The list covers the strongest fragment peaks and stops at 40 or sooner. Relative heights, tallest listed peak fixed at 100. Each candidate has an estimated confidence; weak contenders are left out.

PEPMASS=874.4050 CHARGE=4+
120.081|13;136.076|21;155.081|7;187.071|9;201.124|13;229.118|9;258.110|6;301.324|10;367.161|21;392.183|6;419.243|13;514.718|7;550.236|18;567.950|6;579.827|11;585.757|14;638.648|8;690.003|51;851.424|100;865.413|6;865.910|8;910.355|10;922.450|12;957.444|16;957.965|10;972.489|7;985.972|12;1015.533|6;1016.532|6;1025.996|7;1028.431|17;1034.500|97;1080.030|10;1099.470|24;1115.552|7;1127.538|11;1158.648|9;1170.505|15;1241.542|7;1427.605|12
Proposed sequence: FVDEHEEAAAAAGEPGPDPCEVDGLLRQGDMLR (0.90)
Modifications: none | Chemical formula: C147H228N42O53S2 | Precursor error: +0.9 ppm | Explained intensity: 79% | Bonds covered: 10 of 32 | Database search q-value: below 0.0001 | Protein: Actin-related protein 2/3 complex subunit 5-like protein (Arpc5l, Q9D898) | Location: 23-55 | Measured neutral mass: 3493.591 Da | Order not shown by the fragments: F1-A9, G13-E14, P17-D18, P19-D23, G24-D30, M31-R33
Fragment assignments:
120.081|13 (F immonium);136.076|21 (unassigned);155.081|7 (int. PG);187.071|9 (int. GE);201.124|13 (int. EV-CO);229.118|9 (int. EV);258.110|6 (int. AGE);301.324|10 (unassigned);367.161|21 (int. PGPD);392.183|6 (unassigned);419.243|13 (y3);514.718|7 (b9^2);550.236|18 (b10^2);567.950|6 (y15^3);579.827|11 (y10^2);585.757|14 (b11^2);638.648|8 (y17^3);690.003|51 (y19^3);851.424|100 (y15^2);865.413|6 (unassigned);865.910|8 (unassigned);910.355|10 (unassigned);922.450|12 (unassigned);957.444|16 (unassigned);957.965|10 (unassigned);972.489|7 (unassigned);985.972|12 (y18^2);1015.533|6 (unassigned);1016.532|6 (unassigned);1025.996|7 (y19-NH3^2);1028.431|17 (b9);1034.500|97 (y19^2);1080.030|10 (unassigned);1099.470|24 (b10);1115.552|7 (unassigned);1127.538|11 (y21^2);1158.648|9 (y10);1170.505|15 (b11);1241.542|7 (b12);1427.605|12 (b14)

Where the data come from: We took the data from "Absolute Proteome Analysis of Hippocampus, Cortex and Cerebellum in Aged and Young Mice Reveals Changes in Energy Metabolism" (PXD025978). The sample originates from Mus musculus. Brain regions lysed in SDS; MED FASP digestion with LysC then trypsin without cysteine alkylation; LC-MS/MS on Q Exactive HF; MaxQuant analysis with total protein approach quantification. Sample details: strain: C57BL/10J; extract: SDS lysate, MED FASP LysC and trypsin digest. Proteolysis: trypsin. MS instrument: Q Exactive HF | fragmentation: HCD.